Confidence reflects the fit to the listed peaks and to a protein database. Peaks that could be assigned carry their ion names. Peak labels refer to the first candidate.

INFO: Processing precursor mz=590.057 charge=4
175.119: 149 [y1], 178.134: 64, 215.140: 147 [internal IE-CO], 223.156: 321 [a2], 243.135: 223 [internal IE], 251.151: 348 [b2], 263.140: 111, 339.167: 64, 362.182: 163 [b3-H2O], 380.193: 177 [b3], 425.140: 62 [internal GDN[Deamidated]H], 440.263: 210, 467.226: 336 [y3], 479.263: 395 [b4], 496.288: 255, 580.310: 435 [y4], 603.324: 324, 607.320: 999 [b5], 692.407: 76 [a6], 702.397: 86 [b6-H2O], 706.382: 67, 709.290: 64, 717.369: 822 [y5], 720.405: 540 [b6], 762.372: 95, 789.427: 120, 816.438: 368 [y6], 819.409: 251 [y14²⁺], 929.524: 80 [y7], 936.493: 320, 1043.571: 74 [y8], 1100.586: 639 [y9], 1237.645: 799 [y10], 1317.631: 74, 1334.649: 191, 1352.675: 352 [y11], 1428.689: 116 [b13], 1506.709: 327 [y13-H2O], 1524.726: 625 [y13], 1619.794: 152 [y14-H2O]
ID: HIEVQLLGDN[Deamidated]HGNIVHLYER
ID confidence: very likely, 85%
Also possible: HIEVQLLGDNHGNIVHLYER as its M+1 isotope - long shot, 5%
A deamidated peptide is hard to tell from a heavier isotope of the unmodified one.
PTMs: deamidation on N10
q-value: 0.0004
Organism: Sordaria macrospora
Observed mass: 2356.199 Da
Order taken from the database: H1-I2, G8-D9, Y18-E19

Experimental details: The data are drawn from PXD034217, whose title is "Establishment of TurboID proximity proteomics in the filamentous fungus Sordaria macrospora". The origin of the sample is Sordaria macrospora. Recorded for this sample: material: mycelium; medium: Sordaria Westergaard's medium with 50 nM biotin and 40 mg/L arginine; time: 4 days growth; treatment: biotin boost 10 µM, 30 min; extract: biotin affinity purification (Strep-Tactin). Digestion was done with trypsin. MS used: Q Exactive HF. The software merged each recognised isotope cluster into one peak at charge 1.